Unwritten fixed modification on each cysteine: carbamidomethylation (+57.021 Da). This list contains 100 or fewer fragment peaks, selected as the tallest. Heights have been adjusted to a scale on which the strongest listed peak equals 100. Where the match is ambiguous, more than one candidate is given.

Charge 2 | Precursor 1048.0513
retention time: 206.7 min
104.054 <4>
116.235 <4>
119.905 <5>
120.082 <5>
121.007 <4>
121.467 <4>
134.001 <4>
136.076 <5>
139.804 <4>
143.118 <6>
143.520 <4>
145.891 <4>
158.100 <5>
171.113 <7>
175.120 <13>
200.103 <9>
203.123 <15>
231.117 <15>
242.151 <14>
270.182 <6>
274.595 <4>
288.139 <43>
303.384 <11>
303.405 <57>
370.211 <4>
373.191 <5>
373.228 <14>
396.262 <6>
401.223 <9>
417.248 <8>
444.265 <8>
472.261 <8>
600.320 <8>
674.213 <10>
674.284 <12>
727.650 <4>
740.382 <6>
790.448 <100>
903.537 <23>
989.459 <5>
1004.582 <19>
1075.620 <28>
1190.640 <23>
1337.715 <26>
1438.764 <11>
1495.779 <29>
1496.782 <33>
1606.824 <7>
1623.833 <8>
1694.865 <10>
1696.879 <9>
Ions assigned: y1 +R = 175.120, y3 +LE = 417.248, y6 +PYL = 790.448, y7 +I = 903.537, y8 +T = 1004.582, y9 +A = 1075.620, y10 +D = 1190.640, y11 +F = 1337.715, y12 +T = 1438.764, y13 +G = 1495.779, y14 +Q = 1623.833, b2 +MV = 231.117, b3 +G = 288.139, b4 +L = 401.223, b5 +A = 472.261, b6 +Q = 600.320, y14-17 = 1606.824, b8-18 = 740.382, a2 = 203.123, a4 = 373.228, a5 = 444.265, int GL-28 = 143.118, int GL = 171.113, int AQ = 200.103, int GLA = 242.151, int VGL = 270.182, int GLAQ = 370.211, imm M = 104.054, imm F = 120.082, imm Y = 136.076, y13+i = 1496.782
Best hit: MVGLAQGTFDATIPYLLER (confidence 99%)
Mods: none
Monoisotopic mass: 2094.0820 Da
Error: +2.9 ppm
Cleavages seen: 14 of 18
Order taken from the database: M1-V2, P14-L16, L17-E18

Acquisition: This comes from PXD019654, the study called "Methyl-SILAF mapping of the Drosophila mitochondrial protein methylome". Taxon: Drosophila melanogaster. Peptides were produced with trypsin as the protease. Fragmentation by HCD.